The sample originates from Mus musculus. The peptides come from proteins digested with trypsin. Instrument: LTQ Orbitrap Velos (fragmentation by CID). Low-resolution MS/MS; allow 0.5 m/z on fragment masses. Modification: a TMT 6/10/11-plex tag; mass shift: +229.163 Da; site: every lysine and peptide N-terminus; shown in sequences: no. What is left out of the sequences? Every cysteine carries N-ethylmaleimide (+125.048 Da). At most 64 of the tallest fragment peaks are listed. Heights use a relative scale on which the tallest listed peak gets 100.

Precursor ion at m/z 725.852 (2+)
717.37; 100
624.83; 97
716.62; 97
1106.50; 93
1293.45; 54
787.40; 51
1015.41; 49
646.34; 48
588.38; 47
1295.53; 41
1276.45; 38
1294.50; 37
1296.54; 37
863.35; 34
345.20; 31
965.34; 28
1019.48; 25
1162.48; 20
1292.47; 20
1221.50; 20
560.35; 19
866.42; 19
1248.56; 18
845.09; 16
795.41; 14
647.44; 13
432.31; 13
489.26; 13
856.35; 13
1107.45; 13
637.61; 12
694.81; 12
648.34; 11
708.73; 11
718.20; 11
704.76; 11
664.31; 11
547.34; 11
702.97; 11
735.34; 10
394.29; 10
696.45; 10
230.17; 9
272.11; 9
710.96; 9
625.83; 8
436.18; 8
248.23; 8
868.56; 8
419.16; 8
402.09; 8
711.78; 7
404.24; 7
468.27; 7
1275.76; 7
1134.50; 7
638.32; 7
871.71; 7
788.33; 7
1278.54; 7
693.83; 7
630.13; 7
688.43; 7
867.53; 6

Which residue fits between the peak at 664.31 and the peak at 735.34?
Here the gap is 71.03, a match for alanine (A) with its residue mass of 71.04.

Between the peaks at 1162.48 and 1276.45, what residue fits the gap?
The step is 113.97; asparagine (N) has residue mass 114.04 and matches it.

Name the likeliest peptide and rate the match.
1. DSGVQACFNR	firm, 99%

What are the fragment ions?
436.18: y(3), 664.31: y(4), 735.34: y(5), 863.35: y(6), 1019.48: y(8), 1106.50: y(9), 345.20: b(1), 489.26: b(3), 588.38: b(4), 787.40: b(6), 1015.41: b(7), 1162.48: b(8), 1276.45: b(9), 272.11: y(2)-NH3, 419.16: y(3)-NH3, 646.34: y(4)-H2O, 404.24: a(2), 560.35: a(4), 688.43: a(5), 1134.50: a(8), 1248.56: a(9), 432.31: b(2) or y(6)++, 716.62: p-H2O++, 647.44: y(4)-H2O 13C, 788.33: b(6) 13C, 1107.45: y(9) 13C

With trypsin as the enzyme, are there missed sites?
No missed cleavages.

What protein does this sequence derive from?
Guanine nucleotide-binding protein G(i) subunit alpha-1 (Gnai1, B2RSH2), residues 133 to 142.

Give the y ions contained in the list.
y3, y4, y5, y6, y8 and y9.